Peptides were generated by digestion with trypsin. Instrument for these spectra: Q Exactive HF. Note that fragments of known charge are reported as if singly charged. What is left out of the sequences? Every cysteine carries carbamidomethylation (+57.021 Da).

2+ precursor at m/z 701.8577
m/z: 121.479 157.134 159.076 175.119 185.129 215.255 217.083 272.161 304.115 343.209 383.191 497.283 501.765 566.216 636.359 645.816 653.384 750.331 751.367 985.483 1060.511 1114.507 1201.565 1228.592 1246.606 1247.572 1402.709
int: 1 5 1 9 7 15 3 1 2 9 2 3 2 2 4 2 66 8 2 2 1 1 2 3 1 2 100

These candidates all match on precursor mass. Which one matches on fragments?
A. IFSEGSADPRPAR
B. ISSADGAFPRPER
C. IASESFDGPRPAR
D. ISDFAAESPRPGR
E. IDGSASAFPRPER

IASESFDGPRPAR, listed as C. The number of matched b and y ions is 4 for A, 2 for B, 9 for C, 2 for D and 2 for E.

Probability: 99%
Assignments: 175.119 y1 +R | 343.209 y3 +PA | 653.384 y6 +GPR | 501.765 y9++ +SFD | 185.129 b2 +IA | 272.161 b3 +S | 750.331 b7 | 1060.511 b10 +GPR | 1228.592 b12 +PA | 636.359 y6-NH3 | 985.483 y9-NH3 | 1201.565 y11-NH3 | 383.191 b4-H2O | 157.134 a2 | 1402.709 prec | 159.076 internal AS | 217.083 internal SE | 304.115 internal SES